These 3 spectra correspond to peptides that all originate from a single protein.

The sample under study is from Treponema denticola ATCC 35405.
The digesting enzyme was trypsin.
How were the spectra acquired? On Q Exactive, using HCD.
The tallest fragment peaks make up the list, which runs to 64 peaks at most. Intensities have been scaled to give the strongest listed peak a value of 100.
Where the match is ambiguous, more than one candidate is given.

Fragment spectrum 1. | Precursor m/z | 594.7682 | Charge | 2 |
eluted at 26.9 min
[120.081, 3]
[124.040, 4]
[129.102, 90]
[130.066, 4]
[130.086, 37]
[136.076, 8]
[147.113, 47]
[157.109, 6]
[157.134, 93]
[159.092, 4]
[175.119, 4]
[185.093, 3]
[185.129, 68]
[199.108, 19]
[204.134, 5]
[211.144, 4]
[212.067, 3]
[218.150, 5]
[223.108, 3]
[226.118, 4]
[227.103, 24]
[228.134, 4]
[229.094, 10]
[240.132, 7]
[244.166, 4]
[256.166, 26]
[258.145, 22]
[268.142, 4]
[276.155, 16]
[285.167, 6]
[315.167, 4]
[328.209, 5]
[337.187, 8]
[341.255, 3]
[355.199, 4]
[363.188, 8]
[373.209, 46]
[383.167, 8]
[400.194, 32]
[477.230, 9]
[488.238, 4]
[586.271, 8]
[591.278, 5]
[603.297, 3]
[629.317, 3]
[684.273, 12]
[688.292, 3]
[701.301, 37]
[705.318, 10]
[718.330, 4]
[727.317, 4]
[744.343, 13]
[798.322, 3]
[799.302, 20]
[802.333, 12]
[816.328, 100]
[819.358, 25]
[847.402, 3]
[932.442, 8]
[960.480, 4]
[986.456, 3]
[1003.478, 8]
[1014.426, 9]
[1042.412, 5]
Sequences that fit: {"RQDWDDPEK": 0.99}
Fragment matches:
y1-H2O+: 129.102
y1-NH3+: 130.086
y1+: 147.113
W immonium: 159.092
internal-PE-CO: 199.108
internal-PE: 227.103
y2-H2O+: 258.145
b2-NH3+: 268.142
y2+: 276.155
b2+: 285.167
y3-H2O+: 355.199
y3+: 373.209
b3-NH3+: 383.167
b3+: 400.194
y4+: 488.238
b4+: 586.271
b5-NH3+: 684.273
b5+: 701.301
b6-H2O+: 798.322
b6-NH3+: 799.302
b6+: 816.328
y8-H2O+: 1014.426
Another precursor seems to contribute: ALAINNNNSEK [z=2] - b2+ 185.129, b3+ 256.166, y3+ 363.188, y4+ 477.230, y5+ 591.278, y6+ 705.318, y7+ 819.358, y8+ 932.442, y9+ 1003.478

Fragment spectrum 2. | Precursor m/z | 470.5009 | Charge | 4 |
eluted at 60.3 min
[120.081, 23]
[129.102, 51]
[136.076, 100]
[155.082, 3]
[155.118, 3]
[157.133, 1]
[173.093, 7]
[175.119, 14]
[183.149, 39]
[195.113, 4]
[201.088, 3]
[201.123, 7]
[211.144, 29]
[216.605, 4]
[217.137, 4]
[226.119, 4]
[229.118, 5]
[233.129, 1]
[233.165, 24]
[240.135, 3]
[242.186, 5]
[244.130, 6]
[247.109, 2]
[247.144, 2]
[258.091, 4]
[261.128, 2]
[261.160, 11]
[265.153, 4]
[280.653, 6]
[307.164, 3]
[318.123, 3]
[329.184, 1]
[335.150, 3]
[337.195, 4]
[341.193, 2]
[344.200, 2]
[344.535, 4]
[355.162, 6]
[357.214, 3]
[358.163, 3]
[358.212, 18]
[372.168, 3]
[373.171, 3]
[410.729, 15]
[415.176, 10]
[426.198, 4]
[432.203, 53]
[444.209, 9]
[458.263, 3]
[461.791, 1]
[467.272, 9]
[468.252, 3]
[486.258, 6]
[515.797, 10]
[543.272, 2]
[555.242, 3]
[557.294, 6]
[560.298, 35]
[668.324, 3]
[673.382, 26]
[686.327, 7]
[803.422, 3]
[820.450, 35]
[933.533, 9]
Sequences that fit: {"AEKDLEYPLFIKPC(+57.02)R": 0.99}
Fragment matches:
F immonium: 120.081
Y immonium: 136.076
a2+: 173.093
y1+: 175.119
internal-PL-CO: 183.149
b2+: 201.088
internal-DL-CO: 201.123
internal-PL: 211.144
y3++: 216.605
internal-DL: 229.118
internal-LF-CO: 233.165
internal-IK: 242.186
internal-KD: 244.130
internal-PC(+57.02): 258.091
internal-LF: 261.160
y4++: 280.653
y2-NH3+: 318.123
b3+: 329.184
y2+: 335.150
y5++: 337.195
y8+++: 344.200
internal-EKD-H2O: 355.162
internal-KDL: 357.214
internal-DLE: 358.163
internal-PLF: 358.212
internal-EKD: 373.171
y6++: 410.729
y3-NH3+: 415.176
b4-H2O+: 426.198
y3+: 432.203
b4+: 444.209
y7++: 467.272
internal-EKDL: 486.258
y8++: 515.797
y4-NH3+: 543.272
b5+: 557.294
y4+: 560.298
b6-H2O+: 668.324
y5+: 673.382
y6-NH3+: 803.422
y6+: 820.450
y7+: 933.533

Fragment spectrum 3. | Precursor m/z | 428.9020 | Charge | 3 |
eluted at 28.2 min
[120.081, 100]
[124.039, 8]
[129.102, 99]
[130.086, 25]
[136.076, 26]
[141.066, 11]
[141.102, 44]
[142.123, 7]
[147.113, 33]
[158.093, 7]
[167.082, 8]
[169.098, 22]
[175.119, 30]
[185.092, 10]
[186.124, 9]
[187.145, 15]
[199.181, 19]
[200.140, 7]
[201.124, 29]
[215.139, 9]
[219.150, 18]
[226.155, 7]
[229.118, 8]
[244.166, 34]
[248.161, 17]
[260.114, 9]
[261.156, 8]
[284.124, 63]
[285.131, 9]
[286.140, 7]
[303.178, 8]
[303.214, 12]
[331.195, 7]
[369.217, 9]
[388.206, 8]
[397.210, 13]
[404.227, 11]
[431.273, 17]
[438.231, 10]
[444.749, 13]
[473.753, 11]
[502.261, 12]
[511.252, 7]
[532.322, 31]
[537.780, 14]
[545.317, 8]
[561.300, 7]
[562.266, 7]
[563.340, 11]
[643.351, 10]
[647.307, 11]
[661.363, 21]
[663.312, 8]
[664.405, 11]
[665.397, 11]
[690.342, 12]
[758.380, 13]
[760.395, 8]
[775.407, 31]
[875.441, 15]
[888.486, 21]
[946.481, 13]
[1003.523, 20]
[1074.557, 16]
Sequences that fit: {"IPADLNETQRK": 0.99}
Fragment matches:
y1-H2O+: 129.102
y1-NH3+: 130.086
y1+: 147.113
internal-PAD: 284.124
y2+: 303.214
y6++: 388.206
b4+: 397.210
y3+: 431.273
y7++: 444.749
y8++: 502.261
internal-PADLN: 511.252
y4+: 532.322
y9++: 537.780
y5-H2O+: 643.351
y5+: 661.363
y6-NH3+: 758.380
y6+: 775.407
y7+: 888.486
y8+: 1003.523
y9+: 1074.557

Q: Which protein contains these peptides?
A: D-alanine--D-alanine ligase (ddl, Q73JN2).

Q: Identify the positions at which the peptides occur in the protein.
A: RQDWDDPEK (159-167), AEKDLEYPLFIKPCR (175-189), IPADLNETQRK (271-281).

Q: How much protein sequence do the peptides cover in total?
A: 35 of 368 residues (10%).